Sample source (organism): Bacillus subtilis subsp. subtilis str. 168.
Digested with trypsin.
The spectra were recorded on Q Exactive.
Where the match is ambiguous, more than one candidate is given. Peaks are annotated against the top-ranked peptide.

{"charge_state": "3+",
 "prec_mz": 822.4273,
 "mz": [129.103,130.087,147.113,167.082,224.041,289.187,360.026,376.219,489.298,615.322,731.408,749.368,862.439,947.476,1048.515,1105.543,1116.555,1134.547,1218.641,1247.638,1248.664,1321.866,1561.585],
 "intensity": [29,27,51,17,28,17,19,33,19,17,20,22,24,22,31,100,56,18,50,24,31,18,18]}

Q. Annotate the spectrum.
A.
129.103	y1-H2O
130.087	y1-NH3
147.113	y1
289.187	y3
376.219	y4
489.298	y5
615.322	b12-H2O 2+
731.408	y7
749.368	b7
862.439	b8
947.476	y9
1048.515	y10
1105.543	y11
1116.555	b11-H2O
1134.547	b11
1218.641	y12
1247.638	b12

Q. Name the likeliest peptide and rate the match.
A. KGDFMGILNGTIIGTSENQLSAAK
Confidence: 0.99
Competing matches: nothing close

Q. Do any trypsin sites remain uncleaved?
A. 1 skipped, after K1.

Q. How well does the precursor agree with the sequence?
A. Theory gives m/z 822.4283; the error is then -1.3 ppm.

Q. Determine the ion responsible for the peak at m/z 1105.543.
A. m/z 1105.543 is identified as y11, representing the last 11 residues (GTSENQLSAAK), charge 1+.